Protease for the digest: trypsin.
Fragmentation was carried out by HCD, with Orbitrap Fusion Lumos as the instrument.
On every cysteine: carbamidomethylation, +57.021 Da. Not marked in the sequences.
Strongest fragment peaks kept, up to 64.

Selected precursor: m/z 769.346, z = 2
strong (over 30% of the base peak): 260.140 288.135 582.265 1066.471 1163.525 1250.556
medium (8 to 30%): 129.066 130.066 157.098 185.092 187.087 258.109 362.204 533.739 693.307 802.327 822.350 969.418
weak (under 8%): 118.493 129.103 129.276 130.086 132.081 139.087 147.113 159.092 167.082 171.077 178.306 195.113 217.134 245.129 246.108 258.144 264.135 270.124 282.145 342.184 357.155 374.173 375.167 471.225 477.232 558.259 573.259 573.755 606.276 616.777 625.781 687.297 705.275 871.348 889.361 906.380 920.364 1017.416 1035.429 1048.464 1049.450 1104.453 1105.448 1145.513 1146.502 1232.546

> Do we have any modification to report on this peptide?
No modifications to list.

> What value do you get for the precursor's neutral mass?
Computed: 1536.677 Da. Method: (m/z − 1.00728) × 2.

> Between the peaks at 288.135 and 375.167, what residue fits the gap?
Taking the difference yields 87.032, in agreement with serine (S), residue mass 87.032.

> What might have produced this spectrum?
* TWSPPFESEDSQK - almost certain, 99%

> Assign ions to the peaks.
- y1-H2O, 129.10
- y1-NH3, 130.09
- y1, 147.11
- internal SP-CO, 157.10
- imm(W), 159.09
- internal SP-H2O, 167.08
- internal SP, 185.09
- internal PP, 195.11
- internal PF-CO, 217.13
- internal PF, 245.13
- y2-NH3, 258.14
- a2, 260.14
- internal SPP-H2O, 264.14
- b2-H2O, 270.12
- internal SPP, 282.15
- b2, 288.14
- internal PPF, 342.18
- b3-H2O, 357.16
- y3, 362.20
- internal PFE, 374.17
- b3, 375.17
- internal PPFE, 471.23
- y4, 477.23
- y9 2+, 533.74
- internal PPFES, 558.26
- y10-H2O 2+, 573.26
- y10-NH3 2+, 573.76
- y10 2+, 582.27
- y5, 606.28
- y11-H2O 2+, 616.78
- y11 2+, 625.78
- internal PPFESE, 687.30
- y6, 693.31
- internal PFESED, 705.28
- y7, 822.35
- y8, 969.42
- y9-H2O, 1048.46
- y9-NH3, 1049.45
- y9, 1066.47
- y10-H2O, 1145.51
- y10-NH3, 1146.50
- y10, 1163.53
- y11-H2O, 1232.55
- y11, 1250.56

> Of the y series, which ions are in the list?
y1, y3, y4, y5, y6, y7, y8, y9, y10 and y11.

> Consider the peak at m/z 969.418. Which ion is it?
You are looking at y8 at m/z 969.418, which corresponds to the last 8 residues (FESEDSQK), charge 1+.

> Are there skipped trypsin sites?
No missed sites.

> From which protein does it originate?
Insulin receptor (INSR, P06213), residues 684 to 696.